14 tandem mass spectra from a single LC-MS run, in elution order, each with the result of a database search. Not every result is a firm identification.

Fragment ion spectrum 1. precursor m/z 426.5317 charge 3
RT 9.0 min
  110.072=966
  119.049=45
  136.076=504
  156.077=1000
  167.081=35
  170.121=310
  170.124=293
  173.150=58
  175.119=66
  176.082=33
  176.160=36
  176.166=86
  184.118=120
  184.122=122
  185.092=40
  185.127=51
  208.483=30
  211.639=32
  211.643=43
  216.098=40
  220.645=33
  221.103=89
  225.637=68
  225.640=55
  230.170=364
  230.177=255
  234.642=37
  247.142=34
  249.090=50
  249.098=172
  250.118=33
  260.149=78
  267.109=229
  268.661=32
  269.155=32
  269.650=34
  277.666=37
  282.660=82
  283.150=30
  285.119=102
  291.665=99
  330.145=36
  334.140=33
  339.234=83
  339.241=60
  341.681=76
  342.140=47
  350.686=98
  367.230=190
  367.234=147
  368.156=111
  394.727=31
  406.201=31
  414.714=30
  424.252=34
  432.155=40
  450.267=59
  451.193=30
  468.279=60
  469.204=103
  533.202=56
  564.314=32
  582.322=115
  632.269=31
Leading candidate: (+229.16)-HTNYTM(+15.99)EH, high
Identified fragments:
y1 156.077
H immonium 110.072
Y immonium 136.076
tag ion 230.170
y4++ 267.109
b1 367.230
b1++ 184.118
b3 582.322
y3-CH4SO 368.156
y4-CH4SO 469.204
y2 285.119
b3++ 291.665
a1 339.234
b3-H2O++ 282.660
b2-H2O++ 225.637
b2 468.279
b2-H2O 450.267
y4 533.202
internal-TM(+15.99) 249.090
internal-TN 216.098
y3 432.155
b2++ 234.642
b3-H2O 564.314
y5-CH4SO 632.269
b5-H2O++ 414.714
b3-NH3++ 283.150

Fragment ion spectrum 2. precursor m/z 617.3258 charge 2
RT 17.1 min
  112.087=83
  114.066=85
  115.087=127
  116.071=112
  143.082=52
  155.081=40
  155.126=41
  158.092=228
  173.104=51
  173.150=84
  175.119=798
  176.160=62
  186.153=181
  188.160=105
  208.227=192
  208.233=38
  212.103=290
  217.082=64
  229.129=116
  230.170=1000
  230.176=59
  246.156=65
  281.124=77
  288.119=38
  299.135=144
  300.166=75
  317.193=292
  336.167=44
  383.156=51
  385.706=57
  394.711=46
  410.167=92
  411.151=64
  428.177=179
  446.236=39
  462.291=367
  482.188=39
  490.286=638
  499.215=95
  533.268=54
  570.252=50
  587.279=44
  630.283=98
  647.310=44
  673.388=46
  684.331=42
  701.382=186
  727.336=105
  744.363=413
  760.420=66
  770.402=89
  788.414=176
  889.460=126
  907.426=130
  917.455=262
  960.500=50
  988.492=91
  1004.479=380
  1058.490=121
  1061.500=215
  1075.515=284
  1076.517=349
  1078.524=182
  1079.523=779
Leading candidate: (+229.16)-PYPNSEAAR, high
Identified fragments:
tag ion 230.170
y1 175.119
b2 490.286
y7 744.363
a2 462.291
y3 317.193
internal-PN 212.103
b6 917.455
y1-NH3 158.092
b4 701.382
internal-PNSE 428.177
b5 788.414
internal-PNS 299.135
y8 907.426
internal-AA-CO 115.087
a6 889.460
y2-NH3 229.129
y7-NH3 727.336
y6-NH3 630.283
internal-PNSEA 499.215
b7 988.492
b5-H2O 770.402
R-NH3 immonium 112.087
internal-PNS-H2O 281.124
y3-NH3 300.166
a5 760.420
y2 246.156
internal-SE 217.082
y5 533.268
internal-AA 143.082
internal-PNSEAA 570.252
a7 960.500
a4 673.388
y6 647.310
y4 446.236
internal-SEA 288.119

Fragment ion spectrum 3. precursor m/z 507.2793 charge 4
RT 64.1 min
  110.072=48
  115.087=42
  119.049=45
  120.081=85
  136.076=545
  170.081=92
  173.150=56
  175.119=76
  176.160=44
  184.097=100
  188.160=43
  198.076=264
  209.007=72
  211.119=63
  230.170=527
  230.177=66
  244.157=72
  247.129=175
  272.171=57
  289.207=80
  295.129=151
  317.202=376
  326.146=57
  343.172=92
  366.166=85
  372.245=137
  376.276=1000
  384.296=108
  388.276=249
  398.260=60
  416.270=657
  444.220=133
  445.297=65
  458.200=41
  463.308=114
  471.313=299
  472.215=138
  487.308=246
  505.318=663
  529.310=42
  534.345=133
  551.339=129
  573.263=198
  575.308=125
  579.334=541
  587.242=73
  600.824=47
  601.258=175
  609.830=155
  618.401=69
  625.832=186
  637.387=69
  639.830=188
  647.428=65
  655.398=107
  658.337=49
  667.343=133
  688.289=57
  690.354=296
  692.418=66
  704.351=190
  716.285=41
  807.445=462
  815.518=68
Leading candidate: (+229.16)-SVYIDARDEELEK(+229.16) at M+1, high
Identified fragments:
y1 376.276
y2 505.318
b2 416.270
Y immonium 136.076
b3 579.334
tag ion 230.170
b5 807.445
b1 317.202
a2 388.276
y2-H2O 487.308
b10++ 704.351
b9++ 639.830
y8++ 609.830
internal-ARDE 472.215
y9++ 667.343
a3 551.339
b8++ 575.308
internal-DAR 343.172
a1 289.207
y2-H2O++ 244.157
y3 618.401
b4 692.418
b2-H2O 398.260
y9-H2O++ 658.337
y8-H2O++ 600.824
internal-DARD 458.200

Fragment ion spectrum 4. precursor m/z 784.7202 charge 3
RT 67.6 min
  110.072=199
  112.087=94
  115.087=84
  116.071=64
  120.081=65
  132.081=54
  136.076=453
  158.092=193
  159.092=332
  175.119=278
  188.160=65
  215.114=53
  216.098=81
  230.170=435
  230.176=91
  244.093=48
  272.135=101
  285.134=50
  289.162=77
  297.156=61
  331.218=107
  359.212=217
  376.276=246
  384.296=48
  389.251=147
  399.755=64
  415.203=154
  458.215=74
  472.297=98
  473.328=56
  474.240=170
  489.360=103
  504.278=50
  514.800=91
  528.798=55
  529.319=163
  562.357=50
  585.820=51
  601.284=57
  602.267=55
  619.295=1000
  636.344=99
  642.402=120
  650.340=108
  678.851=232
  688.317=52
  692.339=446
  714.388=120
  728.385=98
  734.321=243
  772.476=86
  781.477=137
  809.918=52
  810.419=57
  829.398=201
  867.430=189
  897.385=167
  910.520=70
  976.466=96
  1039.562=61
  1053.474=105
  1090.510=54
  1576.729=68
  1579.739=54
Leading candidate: (+229.16)-ELGLREENEGVYN(+0.98)GSWGGR, high
Identified fragments:
y6 619.295
Y immonium 136.076
tag ion 230.170
W immonium 159.092
y1 175.119
y7 734.321
b10++ 678.851
b1 359.212
y1-NH3 158.092
b13++ 867.430
y8 897.385
b3 529.319
b5-NH3 781.477
b4 642.402
b9++ 650.340
a1 331.218
y10 1053.474
y3-NH3 272.135
b2 472.297
b11++ 728.385
R-NH3 immonium 112.087
internal-EN-CO 216.098
y3 289.162
y4-NH3 458.215
b6-NH3 910.520
b5++ 399.755
b7-NH3 1039.562
y6-H2O 601.284
b12++ iso1 810.419
y6-NH3 602.267
b7++ 528.798
y2-NH3 215.114
b12++ 809.918
b8++ 585.820
internal-EN 244.093

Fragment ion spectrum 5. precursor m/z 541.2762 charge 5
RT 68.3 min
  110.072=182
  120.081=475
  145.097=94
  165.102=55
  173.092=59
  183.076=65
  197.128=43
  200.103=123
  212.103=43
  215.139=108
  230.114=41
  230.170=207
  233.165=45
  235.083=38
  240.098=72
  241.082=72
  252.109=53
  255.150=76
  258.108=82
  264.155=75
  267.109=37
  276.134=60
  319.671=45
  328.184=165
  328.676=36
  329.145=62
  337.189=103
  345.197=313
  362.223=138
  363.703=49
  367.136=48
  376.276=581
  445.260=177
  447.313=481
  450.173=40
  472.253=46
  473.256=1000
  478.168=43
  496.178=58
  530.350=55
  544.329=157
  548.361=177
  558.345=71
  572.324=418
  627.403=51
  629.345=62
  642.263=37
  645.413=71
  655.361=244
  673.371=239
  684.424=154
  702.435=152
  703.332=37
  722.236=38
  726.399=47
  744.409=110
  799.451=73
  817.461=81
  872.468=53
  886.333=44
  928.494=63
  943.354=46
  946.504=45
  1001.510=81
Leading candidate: (+229.16)-DQVTAQEIFQDNHEDGPTAK(+229.16) at M+1, high
Identified fragments:
b2 473.256
y1 376.276
y2 447.313
F immonium 120.081
b3 572.324
b1 345.197
b4-H2O 655.361
b4 673.371
tag ion 230.170
H immonium 110.072
a2 445.260
y3 548.361
a3 544.329
y5-H2O 684.424
y5 702.435
internal-AQ 200.103
b5 744.409
internal-TA-CO 145.097
internal-QE 258.108
y6 817.461
b7 1001.510
y6-H2O 799.451
internal-QE-H2O 240.098
y4 645.413
y7-H2O 928.494
internal-AQE 329.145
internal-FQ 276.134
internal-TA 173.092
internal-DNHE 496.178
y3-H2O 530.350
internal-NH 252.109
b6 872.468
y4-H2O 627.403
internal-DNH 367.136
b5-H2O 726.399
y7 946.504
internal-QE-CO 230.114
internal-HE 267.109

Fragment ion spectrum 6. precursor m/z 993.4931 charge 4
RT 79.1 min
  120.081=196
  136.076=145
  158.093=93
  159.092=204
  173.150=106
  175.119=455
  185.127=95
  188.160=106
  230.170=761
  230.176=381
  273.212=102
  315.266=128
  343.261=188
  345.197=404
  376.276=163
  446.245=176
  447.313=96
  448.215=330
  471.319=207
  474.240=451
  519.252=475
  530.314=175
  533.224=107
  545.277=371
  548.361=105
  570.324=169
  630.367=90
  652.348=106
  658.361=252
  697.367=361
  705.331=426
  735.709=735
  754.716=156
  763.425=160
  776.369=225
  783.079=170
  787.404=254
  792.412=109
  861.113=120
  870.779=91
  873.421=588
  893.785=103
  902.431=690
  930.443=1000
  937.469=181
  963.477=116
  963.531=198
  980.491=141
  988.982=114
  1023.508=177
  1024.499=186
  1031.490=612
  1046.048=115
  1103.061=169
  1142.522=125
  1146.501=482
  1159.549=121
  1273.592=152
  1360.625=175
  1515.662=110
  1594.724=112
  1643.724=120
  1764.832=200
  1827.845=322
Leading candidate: (+229.16)-DEALEDEDNK(+229.16)K(+229.16)DDGISFSNQTGPAWAGSER at M+2, high
Identified fragments:
y9 930.443
tag ion 230.170
b13+++ 735.709
b6 902.431
y8 873.421
b8 1146.501
y5 519.252
y1 175.119
b2 474.240
y6 705.331
b1 345.197
b3 545.277
b12+++ 697.367
y4 448.215
b5 787.404
b4 658.361
y7 776.369
W immonium 159.092
y17 1764.832
F immonium 120.081
b19+++ 937.469
a2 446.245
y13 1360.625
b13++ 1103.061
b14+++ 754.716
y12 1273.592
y11-NH3 1142.522
y11 1159.549
y15 1594.724
b15+++ 792.412
internal-AL 185.127
y1-NH3 158.093
a4 630.367

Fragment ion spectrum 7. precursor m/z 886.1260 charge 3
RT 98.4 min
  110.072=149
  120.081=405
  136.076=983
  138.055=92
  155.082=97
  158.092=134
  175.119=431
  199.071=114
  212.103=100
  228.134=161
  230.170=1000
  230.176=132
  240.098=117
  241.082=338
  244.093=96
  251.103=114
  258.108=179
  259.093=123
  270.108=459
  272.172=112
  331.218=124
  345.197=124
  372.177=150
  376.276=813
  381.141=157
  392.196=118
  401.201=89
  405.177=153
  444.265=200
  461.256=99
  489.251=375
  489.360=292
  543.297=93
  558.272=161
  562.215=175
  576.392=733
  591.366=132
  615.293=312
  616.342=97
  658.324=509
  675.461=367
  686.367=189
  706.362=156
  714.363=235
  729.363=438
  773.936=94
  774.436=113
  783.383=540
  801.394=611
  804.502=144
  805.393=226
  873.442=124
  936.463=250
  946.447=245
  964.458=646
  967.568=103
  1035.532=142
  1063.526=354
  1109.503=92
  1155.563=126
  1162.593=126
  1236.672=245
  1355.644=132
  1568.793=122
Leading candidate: (+229.16)-VDFDSAEDTRLIELDDSQK(+229.16) at M+2, low; (+229.16)-TPPEC(+57.02)VC(+57.02)SLPFHPQRMIISR at M+2, very low
Identified fragments (top candidate):
tag ion 230.170
y1 376.276
F immonium 120.081
b2 444.265
b4 706.362
y3 591.366
y11++ iso1 774.436
y11++ 773.936

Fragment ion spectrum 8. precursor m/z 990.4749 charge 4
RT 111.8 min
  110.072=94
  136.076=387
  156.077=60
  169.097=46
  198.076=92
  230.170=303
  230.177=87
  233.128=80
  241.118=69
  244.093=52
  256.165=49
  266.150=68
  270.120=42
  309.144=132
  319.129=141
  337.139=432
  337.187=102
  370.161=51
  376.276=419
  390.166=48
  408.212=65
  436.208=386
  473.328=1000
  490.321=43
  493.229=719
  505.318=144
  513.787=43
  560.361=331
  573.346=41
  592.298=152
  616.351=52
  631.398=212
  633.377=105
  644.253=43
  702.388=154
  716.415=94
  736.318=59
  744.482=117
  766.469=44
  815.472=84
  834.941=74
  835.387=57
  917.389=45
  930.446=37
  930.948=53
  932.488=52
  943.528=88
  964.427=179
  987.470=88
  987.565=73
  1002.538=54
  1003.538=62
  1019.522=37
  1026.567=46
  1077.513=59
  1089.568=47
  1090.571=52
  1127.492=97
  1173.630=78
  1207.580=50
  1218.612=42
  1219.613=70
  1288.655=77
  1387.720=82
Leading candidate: (+229.16)-LTEELQTVEN(+0.98)GYHDNPTLEVMETSSEM(+15.99)QEK(+229.16) at M+2, fairly high
Identified fragments:
y1 376.276
Y immonium 136.076
tag ion 230.170
b4 702.388
y2 505.318
y3 633.377
y4-CH4SO 716.415
H immonium 110.072
b15++ 987.470
b6 943.528
b5 815.472
b10 1387.720
b17-H2O++ 1077.513
b14++ iso1 930.948
y6-CH4SO 932.488
y3-NH3 616.351
b19++ 1207.580
b7-H2O 1026.567
b3 573.346
y7-CH4SO 1019.522
b14++ 930.446

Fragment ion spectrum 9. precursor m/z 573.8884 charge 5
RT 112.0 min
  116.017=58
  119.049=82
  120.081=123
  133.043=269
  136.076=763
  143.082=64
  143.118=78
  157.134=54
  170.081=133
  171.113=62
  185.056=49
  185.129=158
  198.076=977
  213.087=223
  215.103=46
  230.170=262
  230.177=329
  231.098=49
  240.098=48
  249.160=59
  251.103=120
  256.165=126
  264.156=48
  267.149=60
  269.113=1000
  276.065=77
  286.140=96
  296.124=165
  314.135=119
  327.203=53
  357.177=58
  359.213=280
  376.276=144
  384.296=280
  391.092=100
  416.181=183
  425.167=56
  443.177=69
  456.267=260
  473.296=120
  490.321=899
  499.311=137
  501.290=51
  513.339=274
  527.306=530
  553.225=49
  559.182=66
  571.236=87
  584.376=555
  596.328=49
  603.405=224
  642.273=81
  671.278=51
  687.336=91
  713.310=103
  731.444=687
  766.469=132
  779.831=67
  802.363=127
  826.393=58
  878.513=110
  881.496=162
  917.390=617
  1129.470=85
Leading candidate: (+229.16)-EPAC(+57.02)DDPDTEQAALAAVDYINK(+229.16) at M+1, high
Identified fragments:
y2 490.321
Y immonium 136.076
b6 917.390
b3 527.306
b1 359.213
C(cam) immonium 133.043
tag ion 230.170
b2 456.267
y3 603.405
internal-PDT-H2O 296.124
y5 881.496
y1 376.276
a3 499.311
y4 766.469
b5 802.363
internal-AAL 256.165
y2-NH3 473.296
internal-PDT 314.135
internal-C(+57.02)DD 391.092
internal-AVD 286.140
b4 687.336
internal-PDTEQ 571.236
b8 1129.470
internal-PDTEQA 642.273
internal-PDTE 443.177
internal-PAC(+57.02)DD 559.182
internal-AAVD 357.177
internal-AALA 327.203

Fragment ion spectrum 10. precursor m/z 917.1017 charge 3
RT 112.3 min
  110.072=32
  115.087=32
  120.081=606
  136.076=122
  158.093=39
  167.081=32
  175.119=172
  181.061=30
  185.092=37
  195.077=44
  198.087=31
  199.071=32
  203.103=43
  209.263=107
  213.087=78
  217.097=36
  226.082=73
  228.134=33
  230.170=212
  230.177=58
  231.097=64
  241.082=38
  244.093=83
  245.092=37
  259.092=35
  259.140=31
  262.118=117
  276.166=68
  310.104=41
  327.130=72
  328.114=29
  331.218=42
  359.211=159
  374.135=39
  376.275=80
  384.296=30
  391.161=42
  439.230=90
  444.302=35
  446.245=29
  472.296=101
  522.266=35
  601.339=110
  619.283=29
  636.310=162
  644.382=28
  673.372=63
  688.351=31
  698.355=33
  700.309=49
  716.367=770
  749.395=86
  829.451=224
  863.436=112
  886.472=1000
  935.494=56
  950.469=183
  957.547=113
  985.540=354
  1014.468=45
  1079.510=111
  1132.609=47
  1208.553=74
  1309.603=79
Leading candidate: (+229.16)-ELEDLGVFNETEESNLNM(+15.99)YTR at M+1, high
Identified fragments:
b6 886.472
b4 716.367
F immonium 120.081
b7 985.540
b5 829.451
tag ion 230.170
y8-CH4SO 950.469
y1 175.119
y5-CH4SO 636.310
b1 359.211
Y immonium 136.076
internal-FN 262.118
a7 957.547
y7-CH4SO 863.436
y9-CH4SO 1079.510
b3 601.339
b2 472.296
y3 439.230
y6-CH4SO 749.395
internal-NE 244.093
y11-CH4SO 1309.603
internal-ET-H2O 213.087
y10-CH4SO 1208.553
internal-NE-H2O 226.082
y2 276.166
internal-ET 231.097
y5 700.309
b8 1132.609
y8 1014.468
internal-ET-CO 203.103
a1 331.218
internal-FNE 391.161
y1-NH3 158.093
internal-EE-H2O 241.082
internal-EE 259.092
a2 444.302
y4-CH4SO 522.266
internal-NL 228.134
b4-H2O 698.355
y2-NH3 259.140

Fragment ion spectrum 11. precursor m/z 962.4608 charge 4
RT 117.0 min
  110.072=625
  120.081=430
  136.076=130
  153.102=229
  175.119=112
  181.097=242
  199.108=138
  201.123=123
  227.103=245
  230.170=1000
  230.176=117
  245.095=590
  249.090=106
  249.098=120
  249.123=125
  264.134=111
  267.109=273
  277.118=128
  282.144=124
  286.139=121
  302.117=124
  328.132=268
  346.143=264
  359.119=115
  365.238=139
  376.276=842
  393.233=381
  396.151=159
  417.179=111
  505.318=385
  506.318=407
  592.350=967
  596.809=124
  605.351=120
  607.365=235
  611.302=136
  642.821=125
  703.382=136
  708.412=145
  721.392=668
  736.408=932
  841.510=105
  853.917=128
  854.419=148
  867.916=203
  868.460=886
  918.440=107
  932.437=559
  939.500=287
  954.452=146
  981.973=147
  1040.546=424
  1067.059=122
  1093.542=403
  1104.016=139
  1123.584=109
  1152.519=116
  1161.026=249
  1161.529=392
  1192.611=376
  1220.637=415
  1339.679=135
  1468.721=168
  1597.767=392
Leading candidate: (+229.16)-YITEPEMVFEEHEVNEDIQPM(+15.99)TAFESEK(+229.16) at M+1, fairly high
Identified fragments:
tag ion 230.170
y3 592.350
b4 736.408
y5 868.460
y1 376.276
y4 721.392
H immonium 110.072
internal-PM(+15.99) 245.095
b13++ 932.437
F immonium 120.081
y7 1040.546
y9-CH4SO 1220.637
b2 506.318
b7 1093.542
b11 1597.767
b17++ iso1 1161.529
y2 505.318
b1 393.233
b8 1192.611
y6 939.500
internal-EH 267.109
internal-PM(+15.99)T-H2O 328.132
internal-PM(+15.99)T 346.143
b17++ 1161.026
internal-EP 227.103
b3 607.365
b12++ 867.916
b10 1468.721
internal-EEH 396.151
b14++ 981.973
a4 708.412
a1 365.238
internal-EP-CO 199.108
y4-H2O 703.382
b9 1339.679
Y immonium 136.076
internal-FE 277.118
internal-FE-CO 249.123
y9++ 642.821
internal-EH-H2O 249.098
b17-NH3++ 1152.519
internal-NED 359.119
internal-PM(+15.99)TA 417.179
y8-CH4SO 1123.584
y21+++ 918.440
internal-M(+15.99)T 249.090

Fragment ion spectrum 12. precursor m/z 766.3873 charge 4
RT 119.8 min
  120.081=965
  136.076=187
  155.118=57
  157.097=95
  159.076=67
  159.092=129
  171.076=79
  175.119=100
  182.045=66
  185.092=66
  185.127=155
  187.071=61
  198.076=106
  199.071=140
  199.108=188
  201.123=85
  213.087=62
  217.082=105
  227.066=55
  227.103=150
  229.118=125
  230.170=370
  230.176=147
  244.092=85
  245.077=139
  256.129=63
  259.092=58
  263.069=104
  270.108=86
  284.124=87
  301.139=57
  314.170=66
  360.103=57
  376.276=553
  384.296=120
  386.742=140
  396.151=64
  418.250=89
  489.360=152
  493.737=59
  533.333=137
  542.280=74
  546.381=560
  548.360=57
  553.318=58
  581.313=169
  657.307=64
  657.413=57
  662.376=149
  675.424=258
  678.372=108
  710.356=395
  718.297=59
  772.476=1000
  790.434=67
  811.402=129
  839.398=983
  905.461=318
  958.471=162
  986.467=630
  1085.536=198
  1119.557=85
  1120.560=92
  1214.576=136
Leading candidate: (+229.16)-STYEEFVEGTGSLDEDTSLPEGLK(+229.16) at M+1, high
Identified fragments:
y5 772.476
b5 839.398
F immonium 120.081
b6 986.467
y3 546.381
y1 376.276
b4 710.356
tag ion 230.170
y4 675.424
b7 1085.536
internal-PE-CO 199.108
Y immonium 136.076
b3 581.313
a6 958.471
y2 489.360
internal-PE 227.103
internal-DT-H2O 199.071
y5++ 386.742
internal-DE 245.077
b8 1214.576
a5 811.402
internal-VE 229.118
internal-DT 217.082
b2 418.250
internal-PEG 284.124
internal-SL 201.123
internal-GT 159.076
internal-EG 187.071
a3 553.318
internal-EE 259.092
internal-DED 360.103
y4-H2O 657.413
internal-DE-H2O 227.066

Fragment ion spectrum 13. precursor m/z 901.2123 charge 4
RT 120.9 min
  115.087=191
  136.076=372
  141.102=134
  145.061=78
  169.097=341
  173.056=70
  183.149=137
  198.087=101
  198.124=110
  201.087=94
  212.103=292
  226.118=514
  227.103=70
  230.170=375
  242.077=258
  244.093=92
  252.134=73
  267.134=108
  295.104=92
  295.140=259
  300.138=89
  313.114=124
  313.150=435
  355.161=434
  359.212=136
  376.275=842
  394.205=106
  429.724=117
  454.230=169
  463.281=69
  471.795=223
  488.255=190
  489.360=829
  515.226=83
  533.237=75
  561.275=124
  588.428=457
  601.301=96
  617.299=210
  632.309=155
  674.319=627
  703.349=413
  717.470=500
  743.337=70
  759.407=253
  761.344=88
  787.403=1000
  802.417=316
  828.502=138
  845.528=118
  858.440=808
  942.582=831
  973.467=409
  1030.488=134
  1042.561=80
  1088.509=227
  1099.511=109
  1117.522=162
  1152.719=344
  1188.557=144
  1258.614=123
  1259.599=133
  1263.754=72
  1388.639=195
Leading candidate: (+229.16)-EEEGLAN(+0.98)GSAAEPAMPNTYGVEPLPQEVLK(+229.16) at M+2, fairly high
Identified fragments:
b5 787.403
y1 376.275
y6 942.582
y2 489.360
b6 858.440
b4 674.319
internal-PQ 226.118
y4 717.470
y3 588.428
internal-PNT 313.150
internal-PQE 355.161
b7 973.467
tag ion 230.170
Y immonium 136.076
y8 1152.719
internal-PA 169.097
internal-PN 212.103
internal-PNT-H2O 295.140
a5 759.407
y6++ 471.795
b3 617.299
b12 1388.639
b2 488.255
internal-PQEV 454.230
b9 1117.522
b10 1188.557
y5-NH3 828.502
b1 359.212
internal-PA-CO 141.102
b8 1030.488
b11 1259.599
y5 845.528
internal-PQ-CO 198.124
b9-H2O 1099.511
internal-AE 201.087
internal-AN(+0.98)G 244.093
internal-PAM 300.138
internal-GS 145.061
internal-PNTYG 533.237
y9-H2O 1263.754
internal-N(+0.98)G 173.056
internal-EP 227.103
y6-NH3++ 463.281

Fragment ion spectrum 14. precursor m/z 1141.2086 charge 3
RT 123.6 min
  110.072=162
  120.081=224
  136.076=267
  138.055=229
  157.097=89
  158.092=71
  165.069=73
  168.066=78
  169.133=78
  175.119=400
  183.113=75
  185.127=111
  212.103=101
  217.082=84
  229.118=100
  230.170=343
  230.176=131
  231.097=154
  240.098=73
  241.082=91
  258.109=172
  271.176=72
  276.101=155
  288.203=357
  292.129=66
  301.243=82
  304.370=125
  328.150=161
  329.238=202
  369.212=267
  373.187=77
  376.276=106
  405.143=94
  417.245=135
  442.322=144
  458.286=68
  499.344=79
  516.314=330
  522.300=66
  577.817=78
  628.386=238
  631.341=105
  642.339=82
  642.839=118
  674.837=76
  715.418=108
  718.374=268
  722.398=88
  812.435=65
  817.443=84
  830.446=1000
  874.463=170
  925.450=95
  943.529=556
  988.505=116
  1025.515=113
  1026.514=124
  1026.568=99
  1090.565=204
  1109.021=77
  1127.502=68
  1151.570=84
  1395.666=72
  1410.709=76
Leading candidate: (+229.16)-VIGESDIM(+15.99)QEFLSESDENYNGVSDVELR at M+2, high
Identified fragments:
b6 830.446
b7 943.529
y1 175.119
y2 288.203
tag ion 230.170
y4 516.314
y6 718.374
Y immonium 136.076
b4 628.386
F immonium 120.081
b8 1090.565
b1 329.238
internal-QE 258.109
y8 874.463
internal-M(+15.99)Q 276.101
b2 442.322
y3 417.245
y9 988.505
b5 715.418
y5 631.341
internal-DI 229.118
b8-CH4SO 1026.568
internal-M(+15.99)QE 405.143
internal-GV 157.097
y7 817.443
y10 1151.570
internal-ES 217.082
a1 301.243
b3 499.344
internal-QE-H2O 240.098
y2-NH3 271.176
y1-NH3 158.092
b6-H2O 812.435

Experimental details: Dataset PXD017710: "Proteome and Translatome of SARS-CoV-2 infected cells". Species sampled: Homo sapiens. Experimental condition: run type: fraction series; material: cells; fraction: 2. Proteins were cut into peptides with trypsin. Fragment spectra were generated by HCD and measured on Q Exactive HF.